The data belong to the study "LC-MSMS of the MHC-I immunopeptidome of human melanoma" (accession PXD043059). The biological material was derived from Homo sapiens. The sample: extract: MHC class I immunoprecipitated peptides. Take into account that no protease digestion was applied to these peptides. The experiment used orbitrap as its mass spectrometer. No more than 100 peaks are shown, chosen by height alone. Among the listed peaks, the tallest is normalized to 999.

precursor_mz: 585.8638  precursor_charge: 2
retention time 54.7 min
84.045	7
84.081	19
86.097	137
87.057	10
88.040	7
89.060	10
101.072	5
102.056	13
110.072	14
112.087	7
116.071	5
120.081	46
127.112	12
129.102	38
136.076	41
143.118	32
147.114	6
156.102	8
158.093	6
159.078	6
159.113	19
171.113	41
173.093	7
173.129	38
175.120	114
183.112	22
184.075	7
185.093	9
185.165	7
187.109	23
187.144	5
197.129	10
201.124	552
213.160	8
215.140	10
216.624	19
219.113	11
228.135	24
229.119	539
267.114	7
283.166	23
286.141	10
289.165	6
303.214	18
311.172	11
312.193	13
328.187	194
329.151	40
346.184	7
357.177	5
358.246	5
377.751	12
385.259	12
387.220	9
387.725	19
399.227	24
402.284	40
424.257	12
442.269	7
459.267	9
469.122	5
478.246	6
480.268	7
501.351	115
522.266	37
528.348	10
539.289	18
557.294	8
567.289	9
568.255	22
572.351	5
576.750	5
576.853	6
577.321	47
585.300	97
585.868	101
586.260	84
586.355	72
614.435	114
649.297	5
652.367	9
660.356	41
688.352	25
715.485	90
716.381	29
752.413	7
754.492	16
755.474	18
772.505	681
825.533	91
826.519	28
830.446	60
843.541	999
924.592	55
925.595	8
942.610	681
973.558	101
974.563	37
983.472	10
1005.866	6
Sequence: DIVAGTIVVKR, high, 99%
Explained intensity: 79%; Bond coverage: 10 of 10; Organism: Homo sapiens; Order not shown by the fragments: none
Annotation: 84.081 imm K-NH3, 86.097 imm L/I, 88.040 a1, 112.087 imm R-NH3, 143.118 internal VA-CO, 158.093 y1-NH3, 159.078 internal GT, 171.113 internal VA, 175.120 y1, 185.165 internal IV-CO, 187.144 internal TI-CO, 197.129 internal TI-H2O, 201.124 a2, 213.160 internal IV, 215.140 internal TI, 228.135 internal VAG, 229.119 b2, 303.214 y2, 328.187 b3, 358.246 y6 2+, 377.751 y7-H2O 2+, 385.259 y3-NH3, 399.227 b4, 402.284 y3, 501.351 y4, 528.348 y10 2+, 539.289 b6-H2O, 557.294 b6, 576.853 precursor-H2O 2+, 585.868 precursor 2+, 614.435 y5, 652.367 b7-H2O, 715.485 y6, 754.492 y7-H2O, 755.474 y7-NH3, 772.505 y7, 825.533 y8-H2O, 826.519 y8-NH3, 843.541 y8, 924.592 y9-H2O, 925.595 y9-H2O 13C, 942.610 y9